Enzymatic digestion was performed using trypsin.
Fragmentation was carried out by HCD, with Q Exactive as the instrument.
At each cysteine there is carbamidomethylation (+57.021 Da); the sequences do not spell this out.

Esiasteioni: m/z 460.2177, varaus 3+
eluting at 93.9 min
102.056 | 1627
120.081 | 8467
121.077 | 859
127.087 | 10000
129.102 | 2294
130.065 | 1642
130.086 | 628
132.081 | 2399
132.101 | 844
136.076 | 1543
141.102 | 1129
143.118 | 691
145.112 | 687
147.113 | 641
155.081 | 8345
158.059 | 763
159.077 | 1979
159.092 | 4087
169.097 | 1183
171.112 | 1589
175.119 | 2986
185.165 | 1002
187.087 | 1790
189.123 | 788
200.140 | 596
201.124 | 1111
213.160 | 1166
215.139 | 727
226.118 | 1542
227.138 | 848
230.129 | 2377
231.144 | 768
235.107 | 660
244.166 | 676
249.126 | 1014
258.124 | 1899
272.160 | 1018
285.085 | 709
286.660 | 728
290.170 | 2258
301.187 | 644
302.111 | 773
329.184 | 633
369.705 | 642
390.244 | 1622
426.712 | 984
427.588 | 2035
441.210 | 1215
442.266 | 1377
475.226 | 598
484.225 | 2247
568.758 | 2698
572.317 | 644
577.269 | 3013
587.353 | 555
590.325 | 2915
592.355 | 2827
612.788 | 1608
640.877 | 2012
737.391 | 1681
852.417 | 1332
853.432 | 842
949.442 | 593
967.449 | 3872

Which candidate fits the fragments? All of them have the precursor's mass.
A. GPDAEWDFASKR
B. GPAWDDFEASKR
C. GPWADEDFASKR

Option B.

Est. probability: 0.99
Assigned peaks: 175.119 (y1); 390.244 (y3); 231.144 (y4++); 590.325 (y5); 737.391 (y6); 852.417 (y7); 426.712 (y7++); 967.449 (y8); 484.225 (y8++); 577.269 (y9++); 612.788 (y10++); 441.210 (y11+++); 155.081 (b2); 226.118 (b3); 572.317 (y5-H2O); 286.660 (y5-H2O++); 949.442 (y8-H2O); 475.226 (y8-H2O++); 568.758 (y9-NH3++); 127.087 (a2); 141.102 (int. PA-CO); 159.077 (int. AS); 169.097 (int. PA); 230.129 (int. AW-CO); 258.124 (int. AW); 302.111 (int. WD); 102.056 (imm(E)); 120.081 (imm(F)); 159.092 (imm(W))